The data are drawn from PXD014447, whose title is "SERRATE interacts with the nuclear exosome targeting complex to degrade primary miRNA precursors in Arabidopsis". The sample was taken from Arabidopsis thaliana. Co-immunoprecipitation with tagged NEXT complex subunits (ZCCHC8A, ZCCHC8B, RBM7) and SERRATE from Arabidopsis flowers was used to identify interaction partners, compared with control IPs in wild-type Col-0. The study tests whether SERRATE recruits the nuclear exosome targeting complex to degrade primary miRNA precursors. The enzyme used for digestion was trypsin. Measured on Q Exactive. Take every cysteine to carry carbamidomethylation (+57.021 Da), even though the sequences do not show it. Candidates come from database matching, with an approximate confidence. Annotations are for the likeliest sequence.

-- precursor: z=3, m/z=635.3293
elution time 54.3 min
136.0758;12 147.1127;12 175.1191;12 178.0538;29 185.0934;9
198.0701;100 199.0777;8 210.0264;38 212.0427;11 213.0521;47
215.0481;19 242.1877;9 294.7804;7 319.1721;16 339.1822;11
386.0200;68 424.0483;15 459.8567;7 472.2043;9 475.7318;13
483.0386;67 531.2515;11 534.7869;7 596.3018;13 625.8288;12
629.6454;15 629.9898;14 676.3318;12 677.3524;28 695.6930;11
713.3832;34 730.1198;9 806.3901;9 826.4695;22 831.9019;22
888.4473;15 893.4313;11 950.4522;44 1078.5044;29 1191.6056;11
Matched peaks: 175.1191 = y1 | 319.1721 = y3 | 677.3524 = y6 | 339.1822 = y6^2 | 806.3901 = y7 | 893.4313 = y8 | 950.4522 = y9 | 475.7318 = y9^2 | 1078.5044 = y10 | 1191.6056 = y11 | 596.3018 = y11^2 | 831.9019 = y15^2 | 888.4473 = y16^2 | 242.1877 = b2 | 713.3832 = b6 | 826.4695 = b7 | 531.2515 = y10-NH3^2 | 629.6454 = p-NH3^3 | 472.2043 = internal EENV
Candidates, best first:
#1 KIEENVLQGSETEKSGR - secure, 99%
PTMs: none
Chemical formula: C78H134N24O31
Bond coverage: 10 of 16
Precursor neutral mass: 1902.966 Da
Order not fixed by the main ion series: E3-V6, T12-K14, S15-G16